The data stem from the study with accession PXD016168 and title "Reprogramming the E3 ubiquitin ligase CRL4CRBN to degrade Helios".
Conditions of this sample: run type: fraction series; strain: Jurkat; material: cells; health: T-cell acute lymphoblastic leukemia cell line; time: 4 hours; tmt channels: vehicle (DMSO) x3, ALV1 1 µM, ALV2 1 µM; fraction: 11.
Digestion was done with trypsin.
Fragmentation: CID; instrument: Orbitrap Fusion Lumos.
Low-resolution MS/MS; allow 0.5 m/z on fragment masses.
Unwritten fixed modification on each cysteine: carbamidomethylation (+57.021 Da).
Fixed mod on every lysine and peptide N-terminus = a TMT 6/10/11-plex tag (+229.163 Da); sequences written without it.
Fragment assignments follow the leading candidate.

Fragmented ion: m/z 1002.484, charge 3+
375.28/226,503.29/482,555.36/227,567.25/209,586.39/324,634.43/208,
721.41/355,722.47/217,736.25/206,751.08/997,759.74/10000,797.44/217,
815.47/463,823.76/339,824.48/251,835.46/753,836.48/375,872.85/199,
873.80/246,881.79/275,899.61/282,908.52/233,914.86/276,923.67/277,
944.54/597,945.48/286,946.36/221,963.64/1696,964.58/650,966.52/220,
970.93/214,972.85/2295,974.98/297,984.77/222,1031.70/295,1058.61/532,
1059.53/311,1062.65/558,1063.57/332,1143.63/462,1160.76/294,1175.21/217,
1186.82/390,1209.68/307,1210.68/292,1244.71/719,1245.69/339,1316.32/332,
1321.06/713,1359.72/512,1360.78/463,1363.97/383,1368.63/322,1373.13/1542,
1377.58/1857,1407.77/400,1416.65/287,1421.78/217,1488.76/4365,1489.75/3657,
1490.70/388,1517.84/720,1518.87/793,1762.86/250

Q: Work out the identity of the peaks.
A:
y3	375.28
y4	503.29
y5	634.43
y6	721.41
y7	835.46
y9	1062.65
y10	1209.68
y13	1517.84
y13²⁺	759.74
y18²⁺	1031.70
b3	586.39
b5	815.47
b6	944.54
b8	1058.61
b9	1244.71
b10	1359.72
b11	1488.76
b15²⁺	972.85
b19²⁺	1186.82
b21²⁺	1316.32
b22²⁺	1373.13
b5-H2O	797.44
y8 or b15-H2O²⁺	963.64
y6 M+1	722.47
y7 M+1	836.48
b8 M+1	1059.53
y9 M+1	1063.57
b9 M+1	1245.69
b10 M+1	1360.78
b11 M+1	1489.75
y13 M+1	1518.87

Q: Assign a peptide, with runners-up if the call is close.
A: NLETQEGGWDEPPNFVQNSMQLSR
ID confidence: 99%

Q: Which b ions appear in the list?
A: b3, b5, b6, b8, b9, b10, b11, b15, b19, b21 and b22.

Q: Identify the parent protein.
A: Ras GTPase-activating-like protein IQGAP1 (IQGAP1, P46940), residues 699 to 722.

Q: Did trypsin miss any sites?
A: Zero missed sites.